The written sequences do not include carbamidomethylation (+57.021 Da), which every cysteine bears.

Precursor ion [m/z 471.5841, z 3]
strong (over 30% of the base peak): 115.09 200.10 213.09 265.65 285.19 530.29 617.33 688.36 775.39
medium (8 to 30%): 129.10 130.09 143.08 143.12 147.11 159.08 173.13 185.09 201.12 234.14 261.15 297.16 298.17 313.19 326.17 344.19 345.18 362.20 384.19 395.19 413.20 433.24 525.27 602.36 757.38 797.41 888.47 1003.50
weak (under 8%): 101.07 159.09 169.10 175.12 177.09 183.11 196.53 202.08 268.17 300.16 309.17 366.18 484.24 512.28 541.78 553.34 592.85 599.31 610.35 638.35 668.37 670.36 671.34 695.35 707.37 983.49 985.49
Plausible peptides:
1. AAGLPDISASPAQSK (prob. 99%)
Mods: none
Elemental formula: C60H101N17O22
Precursor error: -0.2 ppm
Share of listed intensity explained: 87%
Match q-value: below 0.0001
Protein's organism: Sordaria macrospora
Stretches of unproven order: none
Peak annotations:
- 101.07: imm(Q)
- 115.09: a2
- 129.10: y1-H2O
- 130.09: y1-NH3
- 143.08: b2
- 147.11: y1
- 159.08: int(SA)
- 169.10: int(PA)
- 173.13: int(IS-CO)
- 183.11: int(IS-H2O)
- 185.09: int(SP)
- 200.10: b3
- 201.12: int(IS)
- 213.09: int(PD)
- 234.14: y2
- 265.65: y5++
- 268.17: int(GLP)
- 285.19: a4
- 297.16: int(PAQ)
- 300.16: y6-H2O++
- 309.17: y6++
- 313.19: b4
- 326.17: int(LPD)
- 344.19: y3-H2O
- 345.18: y3-NH3
- 362.20: y3
- 384.19: int(SPAQ)
- 413.20: int(PDIS)
- 433.24: y4
- 484.24: int(PDISA)
- 512.28: y5-H2O
- 525.27: b6
- 530.29: y5
- 541.78: y11-H2O++
- 599.31: y6-H2O
- 610.35: a7
- 617.33: y6
- 638.35: b7
- 670.36: y7-H2O
- 671.34: y7-NH3
- 688.36: y7
- 707.37: b8-H2O
- 757.38: y8-H2O
- 775.39: y8
- 888.47: y9
- 985.49: y10-H2O
- 1003.50: y10

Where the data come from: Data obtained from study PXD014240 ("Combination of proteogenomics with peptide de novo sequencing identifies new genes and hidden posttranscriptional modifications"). The specimen is from Sordaria macrospora. Sample conditions: strain: R19027 (wild type); genotype: wild type; genome: PRJNA391581; material: mycelium; time: 7 days; medium: BMM liquid medium; method: trypsin digestion, pH 8. Digestion enzyme: trypsin.